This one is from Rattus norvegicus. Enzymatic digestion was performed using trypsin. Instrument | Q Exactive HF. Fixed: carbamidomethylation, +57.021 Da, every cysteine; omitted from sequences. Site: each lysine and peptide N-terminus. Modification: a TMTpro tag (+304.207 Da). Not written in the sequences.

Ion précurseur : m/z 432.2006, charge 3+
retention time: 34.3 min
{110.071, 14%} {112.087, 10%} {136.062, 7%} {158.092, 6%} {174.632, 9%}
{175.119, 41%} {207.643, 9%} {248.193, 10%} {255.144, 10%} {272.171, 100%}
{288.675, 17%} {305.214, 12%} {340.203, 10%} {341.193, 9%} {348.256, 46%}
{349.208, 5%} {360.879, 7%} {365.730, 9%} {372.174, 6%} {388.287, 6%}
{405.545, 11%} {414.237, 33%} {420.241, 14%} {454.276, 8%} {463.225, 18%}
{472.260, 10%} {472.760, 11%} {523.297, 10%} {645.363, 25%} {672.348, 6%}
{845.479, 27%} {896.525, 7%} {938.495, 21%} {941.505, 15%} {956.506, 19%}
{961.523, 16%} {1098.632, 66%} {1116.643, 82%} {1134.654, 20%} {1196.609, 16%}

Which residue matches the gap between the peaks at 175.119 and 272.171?
The step is 97.052; proline (P) has residue mass 97.053 and matches it.

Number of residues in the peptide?
It has 7 residues.

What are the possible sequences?
1. DRS[Phospho]LS[Phospho]PR, 99%

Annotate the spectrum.
mz,ion
272.171,y2
175.119,y1
645.363,b3-H3PO4
463.225,b5-H3PO4^2
288.675,b2^2
420.241,b1
305.214,intact tag
112.087,R-NH3 immonium
255.144,y2-NH3
341.193,y3-H3PO4
454.276,y4-H3PO4
158.092,y1-NH3
372.174,b3^2

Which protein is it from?
Membrane-associated guanylate kinase, WW and PDZ domain-containing protein 3 (Magi3, Q9JK71), residues 1253 to 1259; number of other genes with the same peptide: 2.

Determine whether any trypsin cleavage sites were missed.
1 found, after R2.